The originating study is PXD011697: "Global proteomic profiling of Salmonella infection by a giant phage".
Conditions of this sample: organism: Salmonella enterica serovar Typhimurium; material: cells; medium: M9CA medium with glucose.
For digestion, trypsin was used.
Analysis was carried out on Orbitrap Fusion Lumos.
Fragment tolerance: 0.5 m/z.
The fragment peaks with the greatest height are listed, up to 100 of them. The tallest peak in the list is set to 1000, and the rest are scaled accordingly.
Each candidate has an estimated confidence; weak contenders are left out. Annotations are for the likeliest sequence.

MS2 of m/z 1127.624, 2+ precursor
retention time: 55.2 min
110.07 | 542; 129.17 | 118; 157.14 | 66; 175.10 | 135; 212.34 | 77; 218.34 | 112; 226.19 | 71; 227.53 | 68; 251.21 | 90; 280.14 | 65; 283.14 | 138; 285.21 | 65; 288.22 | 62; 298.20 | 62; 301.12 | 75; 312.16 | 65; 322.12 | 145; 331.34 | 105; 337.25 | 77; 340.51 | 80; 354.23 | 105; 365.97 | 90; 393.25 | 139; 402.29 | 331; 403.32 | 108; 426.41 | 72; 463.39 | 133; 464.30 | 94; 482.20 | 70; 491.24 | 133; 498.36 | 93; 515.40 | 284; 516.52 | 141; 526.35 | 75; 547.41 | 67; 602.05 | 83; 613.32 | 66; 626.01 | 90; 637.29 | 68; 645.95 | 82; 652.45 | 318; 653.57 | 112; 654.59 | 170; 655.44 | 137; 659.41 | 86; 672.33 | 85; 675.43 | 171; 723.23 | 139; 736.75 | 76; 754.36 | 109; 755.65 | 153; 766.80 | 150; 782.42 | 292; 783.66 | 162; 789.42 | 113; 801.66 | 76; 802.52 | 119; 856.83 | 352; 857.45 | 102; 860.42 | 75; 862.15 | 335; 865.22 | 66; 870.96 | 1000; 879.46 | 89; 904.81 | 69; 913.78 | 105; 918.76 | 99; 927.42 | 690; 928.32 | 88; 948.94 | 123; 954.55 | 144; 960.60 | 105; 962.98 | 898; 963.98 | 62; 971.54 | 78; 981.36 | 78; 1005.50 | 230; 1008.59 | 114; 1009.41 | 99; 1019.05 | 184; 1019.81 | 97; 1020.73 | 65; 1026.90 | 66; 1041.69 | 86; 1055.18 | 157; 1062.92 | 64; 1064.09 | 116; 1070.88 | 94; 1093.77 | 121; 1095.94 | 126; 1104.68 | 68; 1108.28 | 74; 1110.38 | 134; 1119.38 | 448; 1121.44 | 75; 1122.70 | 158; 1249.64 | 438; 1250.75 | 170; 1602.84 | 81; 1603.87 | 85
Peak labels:
ion	m/z
b17++	962.98
b16++	927.42
H immonium	110.07
b10	1249.64
y4	402.29
y6	652.45
b6	782.42
y5	515.40
y10	1005.50
b18++	1019.05
b10 isotope	1250.75
a1 or y1-H2O	129.17
b8	1008.59
y6 isotope	653.57
a6	754.36
y4 isotope	403.32
y3	331.34
a4 or y5-NH3	498.36
b7	879.46
b14 isotope	1603.87
b14	1602.84
b4	526.35
b9-NH3	1104.68
b5-NH3	637.29
y16++	865.22
b2	285.21
Ranking:
- RQQLQQPEIQPNAAHLALAK - very high
PTMs: none
Molecular formula: C98H164N32O29
Share of listed intensity explained: 38%
Bonds covered: 11 of 19
Neutral mass: 2253.233 Da